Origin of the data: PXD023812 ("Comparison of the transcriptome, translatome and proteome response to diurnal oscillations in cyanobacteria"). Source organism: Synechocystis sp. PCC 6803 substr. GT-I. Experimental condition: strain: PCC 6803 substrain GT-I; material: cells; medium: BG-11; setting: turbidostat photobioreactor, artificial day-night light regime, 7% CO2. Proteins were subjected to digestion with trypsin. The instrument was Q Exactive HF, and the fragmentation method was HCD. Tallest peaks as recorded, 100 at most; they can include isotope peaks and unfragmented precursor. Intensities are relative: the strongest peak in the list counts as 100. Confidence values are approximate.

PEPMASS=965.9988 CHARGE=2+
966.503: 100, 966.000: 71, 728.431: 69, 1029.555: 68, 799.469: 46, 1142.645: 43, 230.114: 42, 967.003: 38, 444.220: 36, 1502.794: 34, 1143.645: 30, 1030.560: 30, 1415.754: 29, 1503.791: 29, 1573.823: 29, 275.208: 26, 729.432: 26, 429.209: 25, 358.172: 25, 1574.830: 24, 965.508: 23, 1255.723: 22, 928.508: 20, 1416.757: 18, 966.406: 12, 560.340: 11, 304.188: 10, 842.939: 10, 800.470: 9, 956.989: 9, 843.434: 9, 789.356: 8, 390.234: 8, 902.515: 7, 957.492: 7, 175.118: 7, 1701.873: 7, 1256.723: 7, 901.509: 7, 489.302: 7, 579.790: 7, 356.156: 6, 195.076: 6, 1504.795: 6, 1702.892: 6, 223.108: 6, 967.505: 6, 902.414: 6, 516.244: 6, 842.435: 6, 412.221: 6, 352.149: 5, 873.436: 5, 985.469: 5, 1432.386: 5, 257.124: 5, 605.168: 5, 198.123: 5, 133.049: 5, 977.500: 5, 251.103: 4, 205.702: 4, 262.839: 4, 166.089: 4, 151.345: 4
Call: TQQASC[+57.0215]LLTEAPAAVDKK
Confidence: confident, 99%
Molecular formula: C81H139N23O29S
Monoisotopic mass: 1929.9830 Da
Precursor mass error: +0.0 ppm
Matched intensity: 83%
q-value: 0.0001
Source protein: Aspartate--tRNA(Asp/Asn) ligase (aspS, P73851)
Observed mass: 1929.983 Da
Fragment matches:
mz,ion
275.208,y2+
390.234,y3+
489.302,y4+
560.340,y5+
728.431,y7+
799.469,y8+
928.508,y9+
1029.555,y10+
1142.645,y11+
1255.723,y12+
1415.754,y13+
1502.794,y14+
1573.823,y15+
1701.873,y16+
230.114,b2+
358.172,b3+
429.209,b4+
516.244,b5+
789.356,b7+
842.435,y16-H2O++
842.939,y16-NH3++
985.469,b9-H2O+
956.989,p-H2O++
966.000,p++
257.124,internal QQ
729.432,y7+ isotope
800.470,y8+ isotope
843.434,y16-NH3++ isotope
957.492,p-H2O++ isotope
966.503,p++ isotope
967.003,p++ 2nd isotope
967.505,p++ 3rd isotope
1030.560,y10+ isotope
1143.645,y11+ isotope
1256.723,y12+ isotope
1416.757,y13+ isotope
1503.791,y14+ isotope
1504.795,y14+ 2nd isotope
1574.830,y15+ isotope